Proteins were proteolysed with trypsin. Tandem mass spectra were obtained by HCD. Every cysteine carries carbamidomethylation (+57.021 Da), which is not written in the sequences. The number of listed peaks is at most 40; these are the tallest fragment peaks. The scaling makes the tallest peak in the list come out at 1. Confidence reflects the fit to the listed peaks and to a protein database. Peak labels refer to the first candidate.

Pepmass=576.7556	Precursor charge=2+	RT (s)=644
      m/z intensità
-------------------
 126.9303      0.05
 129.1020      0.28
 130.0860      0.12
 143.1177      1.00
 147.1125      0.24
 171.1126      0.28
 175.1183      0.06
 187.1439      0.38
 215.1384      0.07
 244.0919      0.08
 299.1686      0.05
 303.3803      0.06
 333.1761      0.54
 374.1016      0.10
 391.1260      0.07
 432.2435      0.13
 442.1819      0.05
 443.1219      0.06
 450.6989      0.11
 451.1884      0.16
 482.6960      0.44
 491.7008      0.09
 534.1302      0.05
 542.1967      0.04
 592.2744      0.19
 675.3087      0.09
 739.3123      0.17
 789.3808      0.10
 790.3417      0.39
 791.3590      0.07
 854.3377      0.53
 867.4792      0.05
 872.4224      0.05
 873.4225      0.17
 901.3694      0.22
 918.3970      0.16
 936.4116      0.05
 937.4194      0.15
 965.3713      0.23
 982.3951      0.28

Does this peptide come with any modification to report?
Yes, the peptide bears oxidation on M5.

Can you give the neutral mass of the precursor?
Neutral mass: 1151.497 Da; formula: (m/z − 1.00728) × 2.

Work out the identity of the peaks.
129.1020 (y1-H2O), 130.0860 (y1-NH3), 143.1177 (a2), 147.1125 (y1), 171.1126 (b2), 244.0919 (QD internal), 299.1686 (b3), 333.1761 (y3), 391.1260 (QDM(ox) internal), 432.2435 (y4), 482.6960 (y8-H2O^2), 491.7008 (y8^2), 592.2744 (y5), 675.3087 (y6-CH4SO), 739.3123 (y6), 790.3417 (y7-CH4SO), 854.3377 (y7), 918.3970 (y8-CH4SO), 965.3713 (y8-NH3), 982.3951 (y8)

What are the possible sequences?
GLQDM(ox)CVGEK
Confidence: 99%

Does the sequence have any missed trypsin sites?
Missed cleavages: none.

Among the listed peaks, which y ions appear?
y1, y3, y4, y5, y6, y7 and y8.

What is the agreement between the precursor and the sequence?
The error is +1.3 ppm, given a calculated m/z of 576.7548.